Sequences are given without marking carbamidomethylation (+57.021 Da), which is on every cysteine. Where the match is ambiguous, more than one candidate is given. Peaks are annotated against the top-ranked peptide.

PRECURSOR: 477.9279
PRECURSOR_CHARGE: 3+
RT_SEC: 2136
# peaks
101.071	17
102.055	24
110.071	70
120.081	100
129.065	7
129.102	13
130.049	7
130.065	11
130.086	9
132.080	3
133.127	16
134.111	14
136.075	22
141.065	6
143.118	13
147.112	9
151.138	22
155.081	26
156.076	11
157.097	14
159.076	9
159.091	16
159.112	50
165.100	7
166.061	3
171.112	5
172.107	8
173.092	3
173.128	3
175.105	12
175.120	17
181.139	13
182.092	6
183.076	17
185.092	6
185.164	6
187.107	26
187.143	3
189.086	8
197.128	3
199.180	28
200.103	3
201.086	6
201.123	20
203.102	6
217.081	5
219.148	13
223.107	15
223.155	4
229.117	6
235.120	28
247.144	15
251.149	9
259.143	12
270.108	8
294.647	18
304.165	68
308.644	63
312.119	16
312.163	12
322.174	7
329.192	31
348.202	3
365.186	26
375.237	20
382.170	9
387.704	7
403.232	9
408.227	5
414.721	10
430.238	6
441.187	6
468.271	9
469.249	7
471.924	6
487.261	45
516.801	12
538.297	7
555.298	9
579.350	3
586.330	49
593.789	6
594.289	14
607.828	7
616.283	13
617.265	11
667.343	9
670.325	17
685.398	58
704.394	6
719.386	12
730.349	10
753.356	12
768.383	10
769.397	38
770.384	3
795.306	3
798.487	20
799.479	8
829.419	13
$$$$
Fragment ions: {"y1": 175.120, "y3": 329.192, "y3++": 165.100, "y4": 430.238, "y5": 487.261, "y6": 586.330, "y7": 685.398, "y8": 798.487, "y9++": 468.271, "y10++": 516.801, "b2": 200.103, "y3-NH3": 312.163, "y5-H2O": 469.249, "y12-H2O++": 607.828, "b2-H2O": 182.092, "b2-NH3": 183.076, "b3-NH3": 312.119, "b4-H2O": 382.170, "b6-H2O": 616.283, "b6-NH3": 617.265, "b6-H2O++": 308.644, "b7-NH3": 730.349, "b7-H2O++": 365.186, "b8-NH3": 829.419, "b8-H2O++": 414.721, "a1": 101.071, "a2": 172.107, "prec-H2O+++": 471.924, "internal-PHI": 348.202, "imm. E": 102.055, "imm. H": 110.071}
Peptide call: QAEAPHIVVGTPGR 99%
Modifications: none
Molecular formula: C62H102N20O19
From protein: Eukaryotic initiation factor 4A-II (EIF4A2, Q14240)
Residues: 149-162
Protein's organism: Homo sapiens
Measured neutral mass: 1430.762 Da

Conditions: Sample origin: Homo sapiens. Sample conditions: strain: HCA2-hTert; material: primary fibroblasts; genotype: ATG5 knockout; treatment: heavy SILAC labeling (13C6 Arg, 13C6 Lys); time: 4 days of labeling; medium: SILAC MEM with 15% dialyzed FBS; setting: confluent quiescent culture; fraction: 3. MS/MS fragmentation: HCD.